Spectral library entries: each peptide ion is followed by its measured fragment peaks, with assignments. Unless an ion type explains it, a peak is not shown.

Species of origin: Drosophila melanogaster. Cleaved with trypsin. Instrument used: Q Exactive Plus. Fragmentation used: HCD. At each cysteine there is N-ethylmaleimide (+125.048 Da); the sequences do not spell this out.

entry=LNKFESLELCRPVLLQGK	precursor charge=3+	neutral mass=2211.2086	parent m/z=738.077
          Ion m/z RelativeIntensity        assignment
-----------------------------------------------------
           204.13              2925                y2
           211.11              1006            b2-NH3
           228.13              1656                b2
           243.15               938         b4-H2O^2+
           314.18               523            y3-H2O
           315.17               662            y3-NH3
           332.19               990                y3
           338.22               587            b3-H2O
           339.20              1142            b3-NH3
           356.23               796                b3
           445.28               532                y4
           485.29               510            b4-H2O
           503.30              1590                b4
           558.36               428                y5
           626.37               968            y10^2+
           662.37              4558            y16^3+
           690.89               707            y11^2+
           700.38              2132            y17^3+
           732.40              3200  precursor-NH3^3+
           747.43               718            y12^2+
           754.48               645                y7
           790.95              2863            y13^2+
           846.46               498        y14-H2O^2+
           855.47              5297            y14^2+
           884.48               915            b14^2+
           920.49               466        y15-NH3^2+
           929.00              9999            y15^2+
           993.05              3091            y16^2+
          1050.08               442            y17^2+
          1050.58               655    y17^2+ isotope
          1380.77               555               y11
Est. probability: 99%

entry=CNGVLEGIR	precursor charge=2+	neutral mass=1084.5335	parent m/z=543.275
          Ion m/z RelativeIntensity        assignment
-----------------------------------------------------
            84.05               803         imm E-H2O
            86.10              9999           imm L/I
           102.06               582             imm E
           175.12              2842                y1
           288.20               517                y2
           343.11               606                b2
           345.22              2832                y3
           400.13              1456                b3
           456.26               558            y4-H2O
           471.20               885                a4
           474.27              3784                y4
           499.20               569                b4
           569.34               518            y5-H2O
           587.35              9286                y5
           686.42              1395                y6
           743.44              1489                y7
Est. probability: 99%

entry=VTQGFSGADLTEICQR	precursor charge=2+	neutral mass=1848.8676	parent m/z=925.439
          Ion m/z RelativeIntensity        assignment
-----------------------------------------------------
           173.13               874                a2
           175.12              1454                y1
           183.11              3291            b2-H2O
           186.09               783           int(QG)
           201.12               961                b2
           230.11              1292           int(TQ)
           287.14               909          int(TQG)
           303.18               765                y2
           311.17              2069            b3-H2O
           329.18               515                b3
           333.16               941          int(QGF)
           386.20              1580                b4
           434.20               726         int(TQGF)
           505.28              1293                a5
           515.26               615            b5-H2O
           516.24               526            b5-NH3
           531.24              3722                y3
           533.27               572                b5
           644.32              2039                y4
           773.36              2055                y5
           816.38              2135        y14-H2O^2+
           825.38               933            y14^2+
           874.41              2853                y6
           987.49              2890                y7
          1102.52              3435                y8
          1173.56              1861                y9
          1230.58              5302               y10
          1317.61              9999               y11
          1464.68              2162               y12
          1521.70              5388               y13
          1632.75               526           y14-NH3
Est. probability: 99%

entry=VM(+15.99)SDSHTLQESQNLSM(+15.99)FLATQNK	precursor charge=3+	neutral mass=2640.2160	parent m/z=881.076
          Ion m/z RelativeIntensity        assignment
-----------------------------------------------------
           216.10              1238           int(SQ)
           225.10              1356           int(SH)
           243.11              1189           int(QN)
           247.11              1951                b2
           261.16              3130                y2
           312.13              1647      int(SQN-H2O)
           330.14               975          int(SQN)
           372.19              1158            y3-NH3
           389.21              1511                y3
           490.26              6215                y4
           561.30              6933                y5
           572.75              1945            b10^2+
           616.27              1211            b11^2+
           674.38              4315                y6
           728.80              1758        b13-NH3^2+
           737.32              3507            b13^2+
           774.31               986                b7
           821.45              3716                y7
           828.37              1074        b15-H2O^2+
           887.39              2412                b8
           968.49              3535                y8
           991.52              3427          y9-CH4SO
          1015.44              2722                b9
          1055.52              9999                y9
          1144.49              2335               b10
          1168.61              1997               y10
          1213.51              1076           b11-H2O
          1231.52              1490               b11
          1282.65              2088               y11
          1586.70              1032               b14
Est. probability: 99%

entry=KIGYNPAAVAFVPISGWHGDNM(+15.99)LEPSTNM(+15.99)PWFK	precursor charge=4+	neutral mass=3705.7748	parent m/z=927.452
          Ion m/z RelativeIntensity        assignment
-----------------------------------------------------
           294.18               525                y2
           298.18               518          int(PIS)
           372.71               608             b7^2+
           408.22               980             b8^2+
           457.76              1816             b9^2+
           462.27               751                b4
           484.76               630        b10-NH3^2+
           493.28              3383            b10^2+
           547.22               486 int(PSTNM(+15.99))
           557.31               399       int(PAAVAF)
           558.30               536            b5-H2O
           559.29               504            b5-NH3
           562.27              5615             y9^2+
           566.81              1550            b11^2+
           576.31               831                b5
           577.31              2220                y4
           616.35               673            b12^2+
           678.34               547       int(PISGWH)
           744.40               586                b7
           815.44              2204                b8
           838.39               493                y6
           914.51              1910                b9
           939.44               699                y7
           968.42               536            y16^2+
           985.55              5331               b10
          1026.47               554                y8
          1059.53              3286          y9-CH4SO
          1123.52              9999                y9
          1132.61              5214               b11
          1133.49               760            y19^2+
          1171.58               792            b22^2+
          1190.03               482            y20^2+
          1206.56              4438      y21-CH4SO^2+
          1229.54               908        y21-H2O^2+
          1231.68              4345               b12
          1238.56              7763            y21^2+
          1252.56               861               y10
          1292.64              1645            b24^2+
          1361.62               594            y23^2+
          1365.66               511               y11
Est. probability: 99%

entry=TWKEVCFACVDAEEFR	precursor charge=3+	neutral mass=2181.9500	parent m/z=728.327
          Ion m/z RelativeIntensity        assignment
-----------------------------------------------------
           158.09               537            y1-NH3
           159.09              1152             imm W
           175.12              2549                y1
           260.14              1076                a2
           288.13               987                b2
           300.14              2053        int(VC-CO)
           322.19              1493                y2
           328.13               484           int(VC)
           443.16               643          int(CVD)
           451.23              1064                y3
           580.27              2021                y4
           651.31              3554                y5
           766.34              9999                y6
           865.40              3340                y7
           872.40              1034                b6
          1019.46               689                b7
          1090.50              1219                b8
          1093.46              3632                y8
          1164.50              1119                y9
          1318.56               778                b9
Est. probability: 99%